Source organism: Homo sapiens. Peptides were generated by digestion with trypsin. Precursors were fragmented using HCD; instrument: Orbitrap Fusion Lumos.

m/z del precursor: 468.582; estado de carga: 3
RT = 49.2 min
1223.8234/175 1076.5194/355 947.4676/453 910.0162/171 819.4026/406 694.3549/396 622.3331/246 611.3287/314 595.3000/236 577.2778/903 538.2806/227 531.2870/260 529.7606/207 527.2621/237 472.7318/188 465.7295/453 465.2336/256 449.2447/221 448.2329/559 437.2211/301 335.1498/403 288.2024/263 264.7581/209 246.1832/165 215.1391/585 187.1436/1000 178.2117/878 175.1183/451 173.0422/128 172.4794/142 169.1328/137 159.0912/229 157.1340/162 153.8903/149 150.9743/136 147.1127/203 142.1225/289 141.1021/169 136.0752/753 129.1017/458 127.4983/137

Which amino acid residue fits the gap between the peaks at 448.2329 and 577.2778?
A difference of 129.0449 is observed; it matches glutamate (E), residue mass 129.0426.

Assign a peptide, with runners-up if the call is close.
LTLEQK[GG]ELC[Carbamidomethyl]R
Confidence: 0.99
Next best: -

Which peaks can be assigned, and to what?
* 175.12 = y1
* 187.14 = a2
* 215.14 = b2
* 335.15 = y2
* 448.23 = y3
* 465.23 = y6-H2O^2
* 465.73 = y6-NH3^2
* 529.76 = y7-H2O^2
* 577.28 = y4
* 595.30 = y8^2
* 819.40 = y5
* 947.47 = y6
* 1076.52 = y7

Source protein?
NBAS subunit of NRZ tethering complex (NBAS, A2RRP1), residues 674 to 683.

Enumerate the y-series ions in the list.
y1, y2, y3, y4, y5, y6, y7 and y8.